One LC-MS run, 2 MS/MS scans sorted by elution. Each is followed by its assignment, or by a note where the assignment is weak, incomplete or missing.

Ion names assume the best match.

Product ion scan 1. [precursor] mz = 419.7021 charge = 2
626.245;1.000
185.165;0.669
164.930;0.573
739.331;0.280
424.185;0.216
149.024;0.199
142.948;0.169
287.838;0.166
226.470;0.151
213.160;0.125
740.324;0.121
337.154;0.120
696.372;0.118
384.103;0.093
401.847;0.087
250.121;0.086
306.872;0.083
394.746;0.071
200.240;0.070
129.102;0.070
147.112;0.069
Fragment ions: 424.185 y4 | 626.245 y6 +DS | 739.331 y7 +L | 213.160 b2 +VL | 185.165 a2
Likeliest peptide: VLDSFSNG
Match probability: 0.50
Could also be: something unlisted (0.50)

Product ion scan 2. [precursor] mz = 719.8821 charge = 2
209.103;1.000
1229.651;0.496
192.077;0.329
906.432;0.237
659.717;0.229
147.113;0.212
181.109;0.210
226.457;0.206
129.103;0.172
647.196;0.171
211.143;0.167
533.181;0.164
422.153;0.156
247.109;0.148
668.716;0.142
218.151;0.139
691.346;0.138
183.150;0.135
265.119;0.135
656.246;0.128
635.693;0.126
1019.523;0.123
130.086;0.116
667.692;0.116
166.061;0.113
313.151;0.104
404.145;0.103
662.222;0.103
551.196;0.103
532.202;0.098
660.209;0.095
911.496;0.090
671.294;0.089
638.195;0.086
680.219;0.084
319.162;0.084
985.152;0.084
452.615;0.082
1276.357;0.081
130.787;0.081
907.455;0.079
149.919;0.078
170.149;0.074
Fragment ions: 147.113 y1 +K | 319.162 y3 +GD | 691.346 y7 | 906.432 y9 +SQ | 1019.523 y10 +I | 1229.651 y12 +PL | 209.103 b2 +AH | 129.103 y1-H2O | 130.086 y1-NH3 | 181.109 a2
Likeliest peptide: AHPLISQAMAVGDK via the M+1 peak
Match probability: 0.90
Could also be: -
Share of listed intensity explained: 40%
Bonds covered: 6 of 13

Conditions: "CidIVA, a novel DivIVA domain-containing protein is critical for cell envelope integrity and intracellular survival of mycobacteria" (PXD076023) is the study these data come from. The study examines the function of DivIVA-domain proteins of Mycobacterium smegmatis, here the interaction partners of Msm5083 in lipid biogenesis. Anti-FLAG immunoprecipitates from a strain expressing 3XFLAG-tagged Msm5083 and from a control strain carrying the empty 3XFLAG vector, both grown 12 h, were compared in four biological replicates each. Conditions of this sample: organism: Mycobacterium smegmatis; material: cell lysate immunoprecipitate; treatment: anti-FLAG pull-down; time: 12 h growth. Digestion was done with trypsin. The peptide ions were fragmented by HCD; the mass spectrometer was orbitrap.